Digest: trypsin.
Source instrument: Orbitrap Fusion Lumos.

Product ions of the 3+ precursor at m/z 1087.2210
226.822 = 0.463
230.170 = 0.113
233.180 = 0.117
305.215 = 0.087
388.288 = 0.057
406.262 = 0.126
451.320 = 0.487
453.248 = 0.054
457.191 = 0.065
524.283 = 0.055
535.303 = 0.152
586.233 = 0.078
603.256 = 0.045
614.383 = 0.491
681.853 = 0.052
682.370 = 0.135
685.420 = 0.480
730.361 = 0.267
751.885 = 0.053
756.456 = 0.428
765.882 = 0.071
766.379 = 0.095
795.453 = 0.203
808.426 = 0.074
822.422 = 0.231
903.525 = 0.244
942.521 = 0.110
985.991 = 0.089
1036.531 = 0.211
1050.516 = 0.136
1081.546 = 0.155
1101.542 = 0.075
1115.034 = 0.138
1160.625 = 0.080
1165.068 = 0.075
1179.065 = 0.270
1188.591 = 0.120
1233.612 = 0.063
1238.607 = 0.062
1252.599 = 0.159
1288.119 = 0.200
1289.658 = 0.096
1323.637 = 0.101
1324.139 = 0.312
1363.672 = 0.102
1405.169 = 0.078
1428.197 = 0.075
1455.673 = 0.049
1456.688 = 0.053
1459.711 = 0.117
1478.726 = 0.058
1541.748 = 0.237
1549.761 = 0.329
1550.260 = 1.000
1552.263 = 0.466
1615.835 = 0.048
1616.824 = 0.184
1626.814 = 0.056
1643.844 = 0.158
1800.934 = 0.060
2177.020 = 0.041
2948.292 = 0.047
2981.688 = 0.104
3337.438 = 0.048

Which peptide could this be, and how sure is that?
  [TMTpro]-TEFLFMDRDALPTEEEQFAAYK[TMTpro], 99%

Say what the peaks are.
whole tag 305.215
b1 406.262
y1 451.320
internal PTEE 457.191
b2 535.303
internal PTEEE 586.233
y2 614.383
b3 682.370
y3 685.420
b9²⁺ 730.361
y4 756.456
b10²⁺ 765.882
b10²⁺+i 766.379
b4 795.453
b11²⁺ 822.422
y5 903.525
b5 942.521
b14²⁺ 985.991
y15²⁺ 1036.531
b15²⁺ 1050.516
parent-NH3³⁺ 1081.546
b16²⁺ 1115.034
y7 1160.625
b17²⁺ 1179.065
b7 1188.591
b18²⁺ 1252.599
b19²⁺ 1288.119
y8 1289.658
b20²⁺ 1323.637
b20²⁺+i 1324.139
b21²⁺ 1405.169
b9 1459.711
a11 1615.835
y11 1616.824
b11-NH3 1626.814
b11 1643.844
y13 1800.934

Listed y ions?
y1, y2, y3, y4, y5, y7, y8, y11, y13 and y15.

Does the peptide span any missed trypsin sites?
Yes; the enzyme missed 1, after R8.